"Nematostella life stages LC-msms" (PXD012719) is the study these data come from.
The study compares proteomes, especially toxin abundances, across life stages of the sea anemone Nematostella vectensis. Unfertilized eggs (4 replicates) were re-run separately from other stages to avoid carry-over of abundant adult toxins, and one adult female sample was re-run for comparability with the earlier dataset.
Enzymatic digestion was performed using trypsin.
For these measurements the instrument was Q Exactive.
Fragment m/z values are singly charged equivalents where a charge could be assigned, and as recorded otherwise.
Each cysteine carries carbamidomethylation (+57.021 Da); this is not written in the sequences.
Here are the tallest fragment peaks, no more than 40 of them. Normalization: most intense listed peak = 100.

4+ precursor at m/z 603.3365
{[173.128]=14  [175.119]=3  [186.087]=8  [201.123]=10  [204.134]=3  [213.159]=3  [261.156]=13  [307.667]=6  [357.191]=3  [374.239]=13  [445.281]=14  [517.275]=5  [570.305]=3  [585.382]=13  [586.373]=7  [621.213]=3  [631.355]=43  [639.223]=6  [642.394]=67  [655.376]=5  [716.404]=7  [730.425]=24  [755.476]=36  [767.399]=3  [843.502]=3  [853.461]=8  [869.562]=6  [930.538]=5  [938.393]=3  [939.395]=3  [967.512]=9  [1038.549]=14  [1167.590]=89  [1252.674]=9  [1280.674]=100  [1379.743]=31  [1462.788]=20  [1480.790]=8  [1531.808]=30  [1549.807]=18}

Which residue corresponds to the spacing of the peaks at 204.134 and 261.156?
Spacing 57.022 -> glycine (G), residue mass 57.021.

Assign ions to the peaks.
173.13 (int(VT-CO)), 186.09 (int(NA)), 201.12 (int(VT)), 204.13 (y2), 213.16 (int(LV)), 261.16 (y3), 307.67 (y6-NH3^2), 357.19 (int(VWA)), 374.24 (y4), 445.28 (y5), 631.36 (y6), 716.40 (b6), 730.43 (y7), 843.50 (y8), 853.46 (b7), 930.54 (y9), 967.51 (b8), 1038.55 (b9), 1167.59 (b10), 1252.67 (a11), 1280.67 (b11), 1379.74 (b12), 1462.79 (b13-H2O), 1480.79 (b13), 1549.81 (b14-H2O)

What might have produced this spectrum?
#1 RGEFLLHNAELVTSLVWALGGK: confident

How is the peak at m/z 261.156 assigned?
m/z 261.156: y3, the last 3 residues (GGK), charge 1+.

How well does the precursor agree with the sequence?
m/z calculated: 603.3365. Resulting error: 0.0 ppm.